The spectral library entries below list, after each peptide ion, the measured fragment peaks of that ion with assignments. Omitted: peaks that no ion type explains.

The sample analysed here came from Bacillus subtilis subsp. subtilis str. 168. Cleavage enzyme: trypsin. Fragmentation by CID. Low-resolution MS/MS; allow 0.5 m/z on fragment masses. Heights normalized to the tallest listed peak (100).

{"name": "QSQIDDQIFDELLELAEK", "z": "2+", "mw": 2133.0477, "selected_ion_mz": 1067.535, "m_z": [460.32, 554.22, 589.36, 702.32, 798.37, 815.61, 910.39, 911.48, 912.56, 928.51, 944.70, 945.69, 1003.64, 1041.61, 1058.86, 1206.71, 1207.74, 1302.71, 1319.80, 1320.81, 1415.71, 1430.79, 1447.78, 1448.88, 1527.81, 1528.86, 1545.98, 1562.88, 1563.88, 1677.99, 1678.96], "intensity": [18, 18, 17, 14, 9, 19, 12, 42, 14, 10, 22, 13, 9, 22, 12, 100, 48, 8, 38, 18, 21, 13, 25, 16, 11, 10, 8, 28, 15, 24, 21], "annotation": ["y4", "b5-18", "y5", "y6", "b7-17", "y7", "b8-18", "b8-17", "b8-17 isotope", "b8", "y8", "y8 isotope", "y17^2", "y9-18", "parent-18^2", "y10", "y10 isotope", "b11-17 or y11-17", "y11", "y11 isotope", "b12-17", "y12-17", "y12", "y12 isotope", "b13-18", "b13-18 isotope", "b13 or y13-17", "y13", "y13 isotope", "y14", "y14 isotope"]}
Confidence: almost certain, 99%

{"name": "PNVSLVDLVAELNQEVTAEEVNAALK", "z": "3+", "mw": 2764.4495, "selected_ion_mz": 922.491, "m_z": [516.30, 610.44, 615.38, 707.40, 744.54, 802.50, 811.81, 815.16, 820.49, 838.50, 852.28, 855.56, 873.54, 874.58, 937.55, 938.67, 944.59, 945.60, 1008.53, 1045.70, 1046.77, 1067.14, 1125.87, 1137.62, 1138.71, 1144.74, 1218.48, 1250.85, 1251.83, 1273.78, 1310.52], "intensity": [33, 15, 19, 17, 37, 20, 31, 29, 17, 34, 17, 14, 100, 41, 60, 44, 50, 19, 44, 95, 36, 16, 22, 45, 30, 31, 48, 31, 24, 22, 35], "annotation": ["y5", "b6", "y6", "b7-18", "y7", "b15-18^2", "b15^2", "y15^2", "b8-18", "b8", "b16-18^2", "y8-18", "y8", "y8 isotope", "b9", "b9 isotope", "y9", "y9 isotope", "b10", "y10", "y10 isotope", "b20-18^2", "b21^2", "b11", "b11 isotope", "y11", "b23^2", "b12", "b12 isotope", "y12", "b25^2"]}
Confidence: almost certain, 99%

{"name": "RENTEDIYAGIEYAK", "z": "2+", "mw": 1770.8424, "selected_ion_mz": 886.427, "m_z": [381.26, 510.26, 511.24, 623.42, 630.31, 631.68, 680.40, 681.44, 745.33, 746.32, 751.30, 858.45, 859.43, 877.72, 914.53, 1021.49, 1022.57, 1027.47, 1028.55, 1064.57, 1092.54, 1093.52, 1142.59, 1143.55, 1149.53, 1150.56, 1234.64, 1262.63, 1263.69, 1373.59, 1391.71, 1392.79, 1554.82, 1555.79, 1625.88, 1626.81], "intensity": [16, 27, 11, 8, 8, 7, 31, 10, 100, 21, 22, 52, 12, 25, 18, 30, 21, 54, 32, 9, 54, 24, 11, 9, 60, 19, 11, 42, 23, 8, 73, 34, 24, 26, 23, 22], "annotation": ["y3", "y4", "y4 isotope", "y5", "b5", "b11^2", "y6", "y6 isotope", "b6", "b6 isotope", "y7", "b7", "b7 isotope", "parent-18^2", "y8", "b8", "b8 isotope", "y9", "y9 isotope", "a9", "b9", "b9 isotope", "y10", "y10 isotope", "b10", "b10 isotope", "a11", "b11", "b11 isotope", "b12-18", "b12", "b12 isotope", "b13", "b13 isotope", "b14", "b14 isotope"]}
Confidence: almost certain, 99%